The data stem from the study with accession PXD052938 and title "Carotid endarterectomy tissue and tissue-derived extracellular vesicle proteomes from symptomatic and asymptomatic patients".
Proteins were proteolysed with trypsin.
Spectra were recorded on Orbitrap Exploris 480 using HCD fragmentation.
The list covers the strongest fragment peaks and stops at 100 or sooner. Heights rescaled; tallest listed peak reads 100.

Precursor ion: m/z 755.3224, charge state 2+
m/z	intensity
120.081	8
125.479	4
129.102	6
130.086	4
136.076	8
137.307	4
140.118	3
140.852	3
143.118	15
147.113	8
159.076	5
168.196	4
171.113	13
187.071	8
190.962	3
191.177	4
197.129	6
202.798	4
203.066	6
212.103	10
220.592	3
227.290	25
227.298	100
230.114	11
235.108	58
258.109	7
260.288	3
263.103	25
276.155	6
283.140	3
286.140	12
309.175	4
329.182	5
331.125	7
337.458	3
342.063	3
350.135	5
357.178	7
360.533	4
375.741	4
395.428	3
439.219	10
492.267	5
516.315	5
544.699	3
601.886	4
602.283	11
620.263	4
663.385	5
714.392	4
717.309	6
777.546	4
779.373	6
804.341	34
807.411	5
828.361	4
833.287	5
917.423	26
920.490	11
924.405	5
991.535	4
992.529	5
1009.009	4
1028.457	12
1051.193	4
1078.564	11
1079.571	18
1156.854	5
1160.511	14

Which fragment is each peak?
immonium F: 120.081
y(1)-H2O: 129.102
y(1)-NH3: 130.086
immonium Y: 136.076
y(1): 147.113
a(2): 235.108
b(2): 263.103
y(2): 276.155
internal-QLS: 329.182
internal-SDQ: 331.125
b(3): 350.135
internal-DQL: 357.178
y(3): 439.219
y(4): 602.283
y(5): 717.309
y(6): 804.341
y(7): 917.423
y(8)-NH3: 1028.457
y(9): 1160.511

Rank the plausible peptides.
DFSDQLSDYYEK
Est. probability: 99%
Other possibilities: none

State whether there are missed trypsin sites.
No, none.

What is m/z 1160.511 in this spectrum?
The ion y(9) accounts for m/z 1160.511: the last 9 residues (DQLSDYYEK), charge 1+.

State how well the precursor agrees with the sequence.
The theoretical m/z is 755.3226, which gives an error of -0.3 ppm.